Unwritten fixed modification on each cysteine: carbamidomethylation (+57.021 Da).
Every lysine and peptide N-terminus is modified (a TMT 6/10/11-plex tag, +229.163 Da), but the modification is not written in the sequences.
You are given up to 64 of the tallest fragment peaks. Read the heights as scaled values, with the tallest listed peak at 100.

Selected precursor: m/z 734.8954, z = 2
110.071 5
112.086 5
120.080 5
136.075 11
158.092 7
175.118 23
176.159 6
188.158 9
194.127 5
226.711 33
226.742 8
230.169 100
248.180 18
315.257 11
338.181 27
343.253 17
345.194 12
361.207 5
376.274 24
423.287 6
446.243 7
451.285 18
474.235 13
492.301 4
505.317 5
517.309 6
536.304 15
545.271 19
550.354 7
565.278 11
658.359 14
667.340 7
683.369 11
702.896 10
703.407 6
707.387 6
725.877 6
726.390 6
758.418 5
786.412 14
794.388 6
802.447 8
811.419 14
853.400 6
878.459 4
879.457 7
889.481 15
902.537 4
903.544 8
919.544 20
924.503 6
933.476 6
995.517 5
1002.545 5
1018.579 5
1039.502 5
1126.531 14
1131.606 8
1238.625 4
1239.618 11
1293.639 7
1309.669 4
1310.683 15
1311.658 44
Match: LSSVGESIEYR [0.98]
PTMs: only the fixed ones
Explained intensity: 36%
Cleavages seen: 8 of 10
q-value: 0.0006
Precursor neutral mass: 1467.776 Da
Identified fragments: y1 at 175.12, y2 at 338.18, y5 at 667.34, y7 at 853.40, y9 at 1039.50, y10 at 1126.53, b1 at 343.25, b3 at 517.31, b6 at 802.45, b7 at 889.48, b9 at 1131.61, y1-NH3 at 158.09, a1 at 315.26, immonium R-NH3 at 112.09, immonium Y at 136.08, cleaved tag at 230.17
Likely co-fragmented peptide: DAELQFCK [z=2] - y1 at 376.27, y2 at 536.30, b3 at 545.27, b4 at 658.36, y3 at 683.37, b5 at 786.41, y4 at 811.42, y5 at 924.50, b6 at 933.48

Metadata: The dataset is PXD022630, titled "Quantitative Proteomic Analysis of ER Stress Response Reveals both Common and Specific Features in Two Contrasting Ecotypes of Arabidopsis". Taxon: Arabidopsis thaliana. Sample details: material: whole seedlings. The proteins had been digested by trypsin. Data were collected with HCD fragmentation on Q Exactive.